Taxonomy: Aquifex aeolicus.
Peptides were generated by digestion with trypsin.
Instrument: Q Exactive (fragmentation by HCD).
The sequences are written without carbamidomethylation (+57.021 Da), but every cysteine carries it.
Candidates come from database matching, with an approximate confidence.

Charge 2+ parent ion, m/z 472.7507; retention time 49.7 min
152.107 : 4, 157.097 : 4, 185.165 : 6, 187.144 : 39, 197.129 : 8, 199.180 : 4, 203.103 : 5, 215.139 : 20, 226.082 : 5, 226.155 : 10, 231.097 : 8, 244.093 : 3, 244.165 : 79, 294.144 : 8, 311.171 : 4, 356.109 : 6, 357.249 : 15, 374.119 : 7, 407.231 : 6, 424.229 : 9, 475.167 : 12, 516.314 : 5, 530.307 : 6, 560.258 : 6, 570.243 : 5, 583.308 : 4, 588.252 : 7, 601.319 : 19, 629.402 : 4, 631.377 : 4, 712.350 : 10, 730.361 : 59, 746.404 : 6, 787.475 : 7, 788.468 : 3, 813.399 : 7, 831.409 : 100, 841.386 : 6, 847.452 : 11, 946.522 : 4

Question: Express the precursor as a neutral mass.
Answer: 943.487 Da, where the mass equals 2 times (m/z − 1.00728).

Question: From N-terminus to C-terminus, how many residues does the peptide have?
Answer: Number of residues: 8.

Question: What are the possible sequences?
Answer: ITEEDLPK
Confidence: 0.99

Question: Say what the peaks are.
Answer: 244.17 (y2 +PK), 357.25 (y3 +L), 601.32 (y5 +ED), 730.36 (y6 +E), 831.41 (y7 +T), 215.14 (b2 +IT), 588.25 (b5 +EED), 226.16 (y2-H2O), 583.31 (y5-H2O), 712.35 (y6-H2O), 813.40 (y7-H2O), 197.13 (b2-H2O), 570.24 (b5-H2O), 187.14 (a2), 560.26 (a5), 203.10 (int. TE-CO), 231.10 (int. TE), 356.11 (int. EED-H2O), 374.12 (int. EED), 475.17 (int. TEED)

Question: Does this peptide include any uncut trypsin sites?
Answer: Missed sites: 0.